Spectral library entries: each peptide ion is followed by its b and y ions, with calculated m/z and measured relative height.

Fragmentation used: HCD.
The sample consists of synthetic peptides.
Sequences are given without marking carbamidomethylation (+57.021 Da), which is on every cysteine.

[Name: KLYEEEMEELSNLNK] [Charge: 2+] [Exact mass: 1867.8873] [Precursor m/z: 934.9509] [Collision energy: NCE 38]
147.113:316 <y1>
242.186:237 <b2>
261.156:999 <y2>
374.240:316 <y3>
405.250:210 <b3>
488.283:316 <y4>
534.292:131 <b4>
575.315:526 <y5>
591.255:26 <b9(2+)>
663.335:131 <b5>
688.399:210 <y6>
792.377:237 <b6>
817.441:158 <y7>
923.418:237 <b7>
946.484:105 <y8>
1052.460:289 <b8>
1077.525:105 <y9>
1181.503:368 <b9>
1206.567:53 <y10>
1294.587:79 <b10>
1335.610:79 <y11>
1381.619:53 <b11>
1495.662:26 <b12>
1627.716:53 <y13>

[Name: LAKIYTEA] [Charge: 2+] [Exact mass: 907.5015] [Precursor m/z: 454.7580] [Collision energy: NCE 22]
185.128:480 <b2>
219.098:200 <y2>
313.223:80 <b3>
320.145:180 <y3>
345.713:90 <b6(2+)>
410.234:739 <b7(2+)>
426.307:140 <b4>
483.209:100 <y4>
589.371:320 <b5>
596.293:50 <y5>
690.419:529 <b6>
724.388:999 <y6>
795.425:789 <y7>
819.461:669 <b7>

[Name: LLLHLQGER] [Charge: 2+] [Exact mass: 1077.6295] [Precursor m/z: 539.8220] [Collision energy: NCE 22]
175.119:70 <y1>
227.175:300 <b2>
304.162:10 <y2>
340.259:70 <b3>
361.183:110 <y3>
370.196:519 <y6(2+)>
426.738:999 <y7(2+)>
477.318:180 <b4>
483.280:240 <y8(2+)>
489.242:220 <y4>
590.402:140 <b5>
602.326:350 <y5>
718.461:80 <b6>
739.385:380 <y6>
852.469:310 <y7>
904.525:50 <b8>

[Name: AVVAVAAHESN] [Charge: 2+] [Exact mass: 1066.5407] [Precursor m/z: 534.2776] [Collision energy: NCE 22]
133.061:340 <y1>
171.113:999 <b2>
220.093:70 <y2>
270.181:729 <b3>
341.218:659 <b4>
349.135:30 <y3>
364.172:60 <y7(2+)>
399.691:20 <y8(2+)>
440.287:240 <b5>
449.225:619 <y9(2+)>
468.251:30 <b10(2+)>
486.194:100 <y4>
498.759:20 <y10(2+)>
511.324:90 <b6>
557.231:190 <y5>
582.361:20 <b7>
628.269:400 <y6>
719.420:20 <b8>
727.337:320 <y7>
798.374:410 <y8>
848.462:30 <b9>
897.442:340 <y9>
935.495:120 <b10>

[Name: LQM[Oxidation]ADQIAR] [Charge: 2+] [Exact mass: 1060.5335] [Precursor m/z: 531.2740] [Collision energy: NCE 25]
175.119:60 <y1>
242.150:659 <b2>
246.156:120 <y2>
359.240:50 <y3>
389.185:100 <b3>
410.703:110 <y7(2+)>
460.222:30 <b4>
474.732:320 <y8(2+)>
487.299:90 <y4>
575.249:30 <b5>
602.326:140 <y5>
673.363:330 <y6>
703.308:10 <b6>
816.392:20 <b7>
820.398:999 <y7>
887.429:10 <b8>
948.457:20 <y8>

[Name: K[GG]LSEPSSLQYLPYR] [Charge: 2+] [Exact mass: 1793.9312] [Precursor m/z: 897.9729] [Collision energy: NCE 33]
175.119:110 <y1>
338.182:20 <y2>
356.229:160 <b2>
435.235:400 <y3>
443.261:150 <b3>
548.319:110 <y4>
572.304:100 <b4>
711.382:70 <y5>
839.441:90 <y6>
952.525:70 <y7>
1039.557:60 <y8>
1126.589:60 <y9>
1223.642:999 <y10>
1352.684:150 <y11>
1439.717:500 <y12>
1552.801:110 <y13>

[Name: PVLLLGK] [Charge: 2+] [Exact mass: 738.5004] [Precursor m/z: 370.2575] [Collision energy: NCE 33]
147.113:310 <y1>
197.128:569 <b2>
204.134:999 <y2>
310.213:420 <b3>
317.218:959 <y3>
423.297:140 <b4>
430.302:410 <y4>
543.386:649 <y5>
642.455:350 <y6>

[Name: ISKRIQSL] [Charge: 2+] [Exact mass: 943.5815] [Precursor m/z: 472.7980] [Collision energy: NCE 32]
132.102:80 <y1>
201.123:90 <b2>
219.134:160 <y2>
363.735:30 <b6(2+)>
372.740:90 <y6(2+)>
407.251:90 <b7(2+)>
416.256:509 <y7(2+)>
485.319:90 <b4>
598.404:40 <b5>
616.378:140 <y5>
726.462:180 <b6>
744.473:340 <y6>
813.494:110 <b7>
831.505:999 <y7>